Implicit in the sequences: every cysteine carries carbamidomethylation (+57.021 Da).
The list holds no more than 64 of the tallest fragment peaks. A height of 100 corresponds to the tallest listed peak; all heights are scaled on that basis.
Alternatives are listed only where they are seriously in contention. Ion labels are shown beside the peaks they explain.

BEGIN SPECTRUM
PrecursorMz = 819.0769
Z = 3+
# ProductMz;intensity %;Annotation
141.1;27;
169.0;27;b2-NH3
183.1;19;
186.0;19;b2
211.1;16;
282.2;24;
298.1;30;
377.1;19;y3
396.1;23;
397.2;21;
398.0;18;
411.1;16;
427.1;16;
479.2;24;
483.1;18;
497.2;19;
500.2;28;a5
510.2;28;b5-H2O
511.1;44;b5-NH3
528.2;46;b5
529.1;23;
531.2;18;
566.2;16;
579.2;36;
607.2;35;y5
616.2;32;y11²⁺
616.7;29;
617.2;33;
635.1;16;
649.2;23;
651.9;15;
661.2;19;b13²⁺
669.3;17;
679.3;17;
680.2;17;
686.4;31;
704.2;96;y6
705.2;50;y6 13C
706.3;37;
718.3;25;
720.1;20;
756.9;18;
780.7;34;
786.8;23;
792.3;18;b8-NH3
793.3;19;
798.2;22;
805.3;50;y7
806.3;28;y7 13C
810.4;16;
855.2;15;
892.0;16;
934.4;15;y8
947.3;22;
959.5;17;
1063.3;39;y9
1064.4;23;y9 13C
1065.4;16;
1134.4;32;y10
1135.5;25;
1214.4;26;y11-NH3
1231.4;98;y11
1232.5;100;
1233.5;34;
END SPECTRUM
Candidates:
1) ANTQLPLANTSLPAEETPTETEK - 90%
PTMs: none; Elemental formula: C104H171N27O41; Precursor error: -1.5 ppm; Share of listed intensity explained: 43%; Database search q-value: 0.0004; Protein: Transferase hexapeptide repeat (Tery_3847, Q10XY5); Observed mass: 2454.209 Da; Stretches of unproven order: A1-N2, T3-L5, P6-L12, T19-E20, T21-K23

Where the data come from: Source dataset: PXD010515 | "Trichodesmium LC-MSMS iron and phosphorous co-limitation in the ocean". The sample comes from Trichodesmium erythraeum IMS101. Conditions of this sample: strain: IMS101. enzyme=trypsin. The instrument used was Orbitrap Fusion. Fragment m/z values are accurate only to about 0.5.